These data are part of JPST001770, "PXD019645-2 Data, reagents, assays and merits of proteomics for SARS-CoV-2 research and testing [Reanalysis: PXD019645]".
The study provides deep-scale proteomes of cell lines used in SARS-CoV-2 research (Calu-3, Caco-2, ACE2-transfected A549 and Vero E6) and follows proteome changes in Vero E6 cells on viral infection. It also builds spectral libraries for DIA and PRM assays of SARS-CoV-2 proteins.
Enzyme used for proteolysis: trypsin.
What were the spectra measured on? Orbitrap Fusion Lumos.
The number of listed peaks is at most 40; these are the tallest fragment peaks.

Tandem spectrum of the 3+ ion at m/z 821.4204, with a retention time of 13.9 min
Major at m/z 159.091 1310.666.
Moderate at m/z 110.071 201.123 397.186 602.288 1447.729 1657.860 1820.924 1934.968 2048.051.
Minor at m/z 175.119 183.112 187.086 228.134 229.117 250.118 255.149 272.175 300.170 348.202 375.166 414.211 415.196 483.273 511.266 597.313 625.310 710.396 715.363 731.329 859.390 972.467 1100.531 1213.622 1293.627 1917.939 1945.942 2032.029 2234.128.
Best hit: EVWLNYPLHPLQLQEPNTDR
Reliability: 0.99
Other contenders: -
PTMs: none; Chemical formula: C112H168N30O33; Calculated monoisotopic mass: 2461.2390 Da; Share of listed intensity explained: 90%; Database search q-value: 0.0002; Observed mass: 2461.239 Da
Marked peaks: 110.07 immonium H; 159.09 immonium W; 175.12 y1; 201.12 a2; 228.13 LN internal; 229.12 b2; 272.18 WL-CO internal; 300.17 WL internal; 348.20 PLH internal; 375.17 NYP internal; 397.19 b3-H2O; 414.21 WLN internal; 415.20 b3; 511.27 YPLH internal; 602.29 y5; 715.36 y12-H2O++; 731.33 y6; 859.39 y7; 972.47 y8; 1100.53 y9; 1213.62 y10; 1310.67 y11; 1447.73 y12; 1657.86 y14; 1820.92 y15; 1917.94 y16-NH3; 1934.97 y16; 2048.05 y17; 2234.13 y18